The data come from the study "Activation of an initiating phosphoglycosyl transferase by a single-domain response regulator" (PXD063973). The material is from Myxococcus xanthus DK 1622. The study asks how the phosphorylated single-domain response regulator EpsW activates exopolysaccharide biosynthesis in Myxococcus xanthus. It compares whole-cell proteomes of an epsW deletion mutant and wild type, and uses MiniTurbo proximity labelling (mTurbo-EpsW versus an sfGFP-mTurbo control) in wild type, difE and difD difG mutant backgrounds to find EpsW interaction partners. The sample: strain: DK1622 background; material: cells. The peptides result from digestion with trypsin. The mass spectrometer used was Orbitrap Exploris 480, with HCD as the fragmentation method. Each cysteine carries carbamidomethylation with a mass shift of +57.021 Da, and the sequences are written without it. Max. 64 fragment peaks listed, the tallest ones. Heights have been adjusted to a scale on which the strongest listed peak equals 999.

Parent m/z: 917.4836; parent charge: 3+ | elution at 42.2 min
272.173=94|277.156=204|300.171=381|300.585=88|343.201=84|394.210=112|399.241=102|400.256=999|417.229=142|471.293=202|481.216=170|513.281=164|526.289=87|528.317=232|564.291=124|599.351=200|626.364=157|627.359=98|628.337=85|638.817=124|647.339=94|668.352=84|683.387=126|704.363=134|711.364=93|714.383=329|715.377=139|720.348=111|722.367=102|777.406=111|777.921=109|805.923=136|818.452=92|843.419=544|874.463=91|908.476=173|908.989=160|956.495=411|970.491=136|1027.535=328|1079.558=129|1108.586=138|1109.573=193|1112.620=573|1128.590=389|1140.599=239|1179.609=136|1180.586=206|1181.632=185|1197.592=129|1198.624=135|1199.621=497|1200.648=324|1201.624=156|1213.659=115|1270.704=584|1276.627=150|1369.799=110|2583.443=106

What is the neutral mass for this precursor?
Evaluating 3 × (m/z − 1.00728) gives 2749.429 Da.

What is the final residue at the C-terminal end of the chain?
Residue: lysine (K).

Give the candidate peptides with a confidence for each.
LWVNLGTADGLGPGSIATALEDAGAPVGK, 0.99

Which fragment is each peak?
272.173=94 [a2]|277.156=204 [?]|300.171=381 [b2]|300.585=88 [?]|343.201=84 [?]|394.210=112 [?]|399.241=102 [b3]|400.256=999 [y4]|417.229=142 [?]|471.293=202 [y5]|481.216=170 [?]|513.281=164 [b4]|526.289=87 [?]|528.317=232 [y6]|564.291=124 [?]|599.351=200 [y7]|626.364=157 [b5]|627.359=98 [?]|628.337=85 [?]|638.817=124 [?]|647.339=94 [?]|668.352=84 [?]|683.387=126 [b6]|704.363=134 [?]|711.364=93 [?]|714.383=329 [y8]|715.377=139 [?]|720.348=111 [?]|722.367=102 [?]|777.406=111 [y17²⁺]|777.921=109 [?]|805.923=136 [y18²⁺]|818.452=92 [?]|843.419=544 [y9]|874.463=91 [?]|908.476=173 [?]|908.989=160 [?]|956.495=411 [y10]|970.491=136 [b9]|1027.535=328 [b10]|1079.558=129 [?]|1108.586=138 [?]|1109.573=193 [?]|1112.620=573 [?]|1128.590=389 [y12]|1140.599=239 [b11]|1179.609=136 [b12-H2O]|1180.586=206 [b12-NH3]|1181.632=185 [y13-H2O]|1197.592=129 [?]|1198.624=135 [?]|1199.621=497 [y13]|1200.648=324 [?]|1201.624=156 [?]|1213.659=115 [?]|1270.704=584 [?]|1276.627=150 [?]|1369.799=110 [?]|2583.443=106 [?]

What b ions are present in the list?
b2, b3, b4, b5, b6, b9, b10 and b11.